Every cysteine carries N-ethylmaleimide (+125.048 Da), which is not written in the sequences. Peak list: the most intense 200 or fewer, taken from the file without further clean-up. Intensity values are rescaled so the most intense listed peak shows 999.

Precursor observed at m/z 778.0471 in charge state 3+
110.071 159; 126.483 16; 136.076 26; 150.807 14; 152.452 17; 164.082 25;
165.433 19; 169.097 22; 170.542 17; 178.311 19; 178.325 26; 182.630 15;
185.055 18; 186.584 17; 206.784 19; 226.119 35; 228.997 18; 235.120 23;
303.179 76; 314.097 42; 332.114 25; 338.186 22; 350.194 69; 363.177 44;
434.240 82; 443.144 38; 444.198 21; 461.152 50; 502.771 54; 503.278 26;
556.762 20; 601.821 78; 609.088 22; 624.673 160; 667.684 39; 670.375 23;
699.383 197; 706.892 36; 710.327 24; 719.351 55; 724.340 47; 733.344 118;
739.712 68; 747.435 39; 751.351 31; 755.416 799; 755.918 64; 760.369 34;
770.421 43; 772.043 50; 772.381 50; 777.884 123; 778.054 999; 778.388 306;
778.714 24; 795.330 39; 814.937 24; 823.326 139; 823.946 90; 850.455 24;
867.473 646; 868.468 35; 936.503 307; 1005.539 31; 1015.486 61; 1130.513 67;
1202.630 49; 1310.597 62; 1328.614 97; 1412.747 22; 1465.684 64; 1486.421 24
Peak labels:
y2 +QR: 303.179
y6: 699.383
y6++: 350.194
y7 +A: 770.421
y8 +P: 867.473
y8++: 434.240
y9++ +H: 502.771
y11 +PT: 1202.630
y11++: 601.821
y13++ +PL: 706.892
y14++ +P: 755.416
y15++ +H: 823.946
y17++ +PQ: 936.503
y18+++ +E: 667.684
y20+++ +SE: 739.712
b3 +N(+0.98)SE: 332.114
b4 +E: 461.152
b7 +PQH: 823.326
b10 +PPL: 1130.513
b12 +PT: 1328.614
b13 +H: 1465.684
b13++: 733.344
b19++: 1015.486
y8-NH3: 850.455
y15-H2O++: 814.937
b2-H2O: 185.055
b3-H2O: 314.097
b4-H2O: 443.144
b10-H2O++: 556.762
b12-H2O: 1310.597
b13-H2O++: 724.340
a7: 795.330
prec-H2O+++: 772.043
prec+++: 778.054
internal-PA: 169.097
internal-PQ: 226.119
internal-HP: 235.120
internal-PQH: 363.177
internal-PQHPPL: 670.375
imm. H: 110.071
y14++ 13C: 755.918
prec-H2O+++ 13C: 772.381
prec+++ 13C: 778.388
Suggested sequence: N(+0.98)SEEPQHPPLPTHPAPLGEQR, probability 99%
Precursor error: -2.1 ppm
Intensity explained: 85%
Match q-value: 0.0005
Protein match: BY PROTMAP: gi|472582264|gb|EMS19960.1| SH3 domain protein [Rhodosporidium toruloides NP11] gi|647399630|emb|CDR44528.1| RHTO0S09e05622g1_1 [Rhodosporidium toruloides] (FGENESH: predicted gene_11.112, A0A0K3CMR4)
Location: 723-743
Species: Rhodotorula toruloides
Measured neutral mass: 2331.119 Da

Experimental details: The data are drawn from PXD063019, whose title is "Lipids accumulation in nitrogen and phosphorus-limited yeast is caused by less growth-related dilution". Species in the dataset: Yarrowia lipolytica and Rhodotorula toruloides. Sample conditions: strain: IFO0880; material: cells; method: label-free data-dependent acquisition, Orbitrap Fusion Lumos. The proteins had been digested by trypsin. Ion dissociation was performed by HCD.